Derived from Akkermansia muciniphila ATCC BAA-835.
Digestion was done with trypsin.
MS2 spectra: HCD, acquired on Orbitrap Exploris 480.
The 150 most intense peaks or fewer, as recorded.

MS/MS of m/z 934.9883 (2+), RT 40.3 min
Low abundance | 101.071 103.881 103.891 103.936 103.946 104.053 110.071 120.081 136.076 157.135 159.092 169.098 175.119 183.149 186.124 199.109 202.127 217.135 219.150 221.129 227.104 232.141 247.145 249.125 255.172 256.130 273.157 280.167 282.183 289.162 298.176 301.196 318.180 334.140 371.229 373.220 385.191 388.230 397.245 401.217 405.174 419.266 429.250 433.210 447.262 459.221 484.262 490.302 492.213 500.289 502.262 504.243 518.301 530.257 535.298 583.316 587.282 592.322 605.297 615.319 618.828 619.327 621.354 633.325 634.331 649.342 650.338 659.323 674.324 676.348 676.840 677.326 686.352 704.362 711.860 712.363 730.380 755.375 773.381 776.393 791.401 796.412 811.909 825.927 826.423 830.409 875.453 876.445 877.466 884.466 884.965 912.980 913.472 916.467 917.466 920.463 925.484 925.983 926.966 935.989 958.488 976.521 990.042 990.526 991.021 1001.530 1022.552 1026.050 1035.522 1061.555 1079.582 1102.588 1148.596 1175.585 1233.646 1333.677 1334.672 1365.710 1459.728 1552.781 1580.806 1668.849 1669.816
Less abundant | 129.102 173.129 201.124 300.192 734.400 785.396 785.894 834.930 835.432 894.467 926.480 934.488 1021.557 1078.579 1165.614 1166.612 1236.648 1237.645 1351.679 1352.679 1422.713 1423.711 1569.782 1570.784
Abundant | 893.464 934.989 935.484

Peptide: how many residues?
19 residues.

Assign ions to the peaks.
175.119 is y1 +R, 232.141 is y2 +G, 289.162 is y3 +G, 388.230 is y4 +V, 535.298 is y5 +F, 592.322 is y6 +G, 649.342 is y7 +G, 796.412 is y8 +F, 893.464 is y9 +P, 1021.557 is y10 +K, 1078.579 is y11 +G, 1165.614 is y12 +S, 1236.648 is y13 +A, 618.828 is y13(2+), 1351.679 is y14 +D, 676.348 is y14(2+), 1422.713 is y15 +A, 711.860 is y15(2+), 1569.782 is y16 +F, 785.396 is y16(2+), 1668.849 is y17 +V, 834.930 is y17(2+), 884.466 is y18(2+) +V, 201.124 is b2 +TV, 300.192 is b3 +V, 447.262 is b4 +F, 518.301 is b5 +A, 633.325 is b6 +D, 704.362 is b7 +A, 791.401 is b8 +S, 1334.672 is b14, 1580.806 is b16 +FV, 876.445 is y9-17, 1061.555 is y11-17, 1148.596 is y12-17, 1333.677 is y14-18, 776.393 is y16-18(2+), 825.927 is y17-18(2+), 875.453 is y18-18(2+), 282.183 is b3-18, 429.250 is b4-18, 500.289 is b5-18, 615.319 is b6-18, 686.352 is b7-18, 773.381 is b8-18, 830.409 is b9-18, 659.323 is b14-17(2+), 173.129 is a2, 419.266 is a4, 490.302 is a5, 925.983 is p-18(2+), 934.989 is p(2+), 186.124 is internal GK, 219.150 is internal VF-28, 247.145 is internal VF, 273.157 is internal SGK, 318.180 is internal VFA, 334.140 is internal FAD, 405.174 is internal FADA, 433.210 is internal VFAD, 120.081 is F immonium, 202.127 is b2 13C, 301.196 is b3 13C, 619.327 is y13(2+) 13C, 634.331 is b6 13C, 712.363 is y15(2+) 13C, 785.894 is y16(2+) 13C, 826.423 is y17-18(2+) 13C, 835.432 is y17(2+) 13C, 884.965 is y18(2+) 13C, 894.467 is y9 13C, 926.480 is p-18(2+) 13C, 935.484 is p(2+) 13C, 935.989 is p(2+) 13C2, 1022.552 is y10 13C, 1079.582 is y11 13C, 1166.612 is y12 13C, 1237.645 is y13 13C, 1352.679 is y14 13C, 1423.711 is y15 13C, 1570.784 is y16 13C

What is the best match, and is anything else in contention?
TVVFADASGKPFGGFVGGR (99%)

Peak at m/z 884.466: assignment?
The ion y18(2+) accounts for m/z 884.466: the last 18 residues (VVFADASGKPFGGFVGGR), charge 2+.

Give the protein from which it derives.
Thioredoxin domain (Amuc_0147, B2ULU7), residues 110 to 128.

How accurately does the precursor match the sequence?
Calculated m/z 934.9863 implies an error of +2.1 ppm.